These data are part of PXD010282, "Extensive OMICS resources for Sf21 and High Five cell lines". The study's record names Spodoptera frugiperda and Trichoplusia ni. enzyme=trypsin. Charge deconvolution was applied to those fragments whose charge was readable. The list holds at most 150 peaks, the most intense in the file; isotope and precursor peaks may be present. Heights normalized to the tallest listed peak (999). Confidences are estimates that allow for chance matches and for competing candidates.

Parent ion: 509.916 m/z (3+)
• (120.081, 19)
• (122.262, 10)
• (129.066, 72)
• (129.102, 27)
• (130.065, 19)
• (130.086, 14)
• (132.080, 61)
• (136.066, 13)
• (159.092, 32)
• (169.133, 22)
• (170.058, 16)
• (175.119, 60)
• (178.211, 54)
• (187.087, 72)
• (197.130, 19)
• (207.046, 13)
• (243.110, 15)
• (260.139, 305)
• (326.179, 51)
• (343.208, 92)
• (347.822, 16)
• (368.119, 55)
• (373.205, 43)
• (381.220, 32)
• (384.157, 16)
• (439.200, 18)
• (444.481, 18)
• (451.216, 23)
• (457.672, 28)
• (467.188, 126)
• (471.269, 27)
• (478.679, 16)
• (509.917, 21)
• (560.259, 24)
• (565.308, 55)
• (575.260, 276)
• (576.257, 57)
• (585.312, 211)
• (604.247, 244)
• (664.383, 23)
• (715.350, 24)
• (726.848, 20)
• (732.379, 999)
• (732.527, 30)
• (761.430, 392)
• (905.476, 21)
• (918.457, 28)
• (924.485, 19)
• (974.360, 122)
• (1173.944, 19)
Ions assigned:
| m/z | ion |
|---|---|
| 761.43 | y6 |
| 604.25 | b5 |
| 467.19 | b4 |
| 175.12 | y1 |
| 368.12 | b3 |
| 565.31 | y4 |
| 381.22 | y6^2+ |
| 664.38 | y5 |
| 509.92 | precursor^3+ |
| 924.49 | y7 |
| 384.16 | b6^2+ |
Match: HDDVHYPVNYLR, secure, 99%
PTMs: none | Theoretical neutral mass: 1526.7266 Da | Bonds covered: 7 of 11 | Source protein: LARGE xylosyl- and glucuronyltransferase 2-like (LOC113500366, A0A7E5W9R6) | Residues: 476-487 | Precursor neutral mass: 1526.726 Da | Order not fixed by the main ion series: H1-D3, N9-L11